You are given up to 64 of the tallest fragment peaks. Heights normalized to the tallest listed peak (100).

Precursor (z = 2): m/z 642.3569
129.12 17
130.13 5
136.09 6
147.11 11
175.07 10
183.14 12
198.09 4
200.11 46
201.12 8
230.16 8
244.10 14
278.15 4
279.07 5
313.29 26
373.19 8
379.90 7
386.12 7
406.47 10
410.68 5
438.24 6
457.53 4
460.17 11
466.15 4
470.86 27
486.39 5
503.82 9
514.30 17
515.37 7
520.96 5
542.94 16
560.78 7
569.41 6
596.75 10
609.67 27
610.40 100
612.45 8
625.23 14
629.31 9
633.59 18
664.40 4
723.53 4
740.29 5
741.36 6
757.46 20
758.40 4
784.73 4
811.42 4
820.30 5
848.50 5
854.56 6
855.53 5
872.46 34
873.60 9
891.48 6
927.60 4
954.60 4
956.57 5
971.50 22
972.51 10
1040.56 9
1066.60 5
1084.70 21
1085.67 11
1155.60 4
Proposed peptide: AQLVDKDRNPK
Reliability: 0.99
Mods: none
Calculated mass: 1282.6993 Da
Share of listed intensity explained: 48%
Bond coverage: 8 of 10
Precursor neutral mass: 1282.699 Da
Residues the ladder does not order: A1-Q2, R8-N9
Marked peaks: 147.11 = y1 +K, 244.10 = y2 +P, 514.30 = y4 +RN, 629.31 = y5 +D, 757.46 = y6 +K, 872.46 = y7 +D, 971.50 = y8 +V, 486.39 = y8(2+), 1084.70 = y9 +L, 542.94 = y9(2+), 200.11 = b2 +AQ, 313.29 = b3 +L, 1040.56 = b9, 129.12 = y1-18, 854.56 = y7-18, 954.60 = y8-17, 1066.60 = y9-18, 183.14 = b2-17, 633.59 = precursor-18(2+), 515.37 = y4 13C, 758.40 = y6 13C, 873.60 = y7 13C, 972.51 = y8 13C, 1085.67 = y9 13C

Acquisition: Source species: Mycolicibacterium smegmatis. Sample conditions: material: whole cells; medium: Middlebrook 7H9; time: mid-exponential phase (OD600 0.8); genotype: nagA deletion mutant. The protein sample was treated with trypsin for digestion. Spectrometer: Orbitrap Fusion. Fragment tolerance: 0.5 m/z.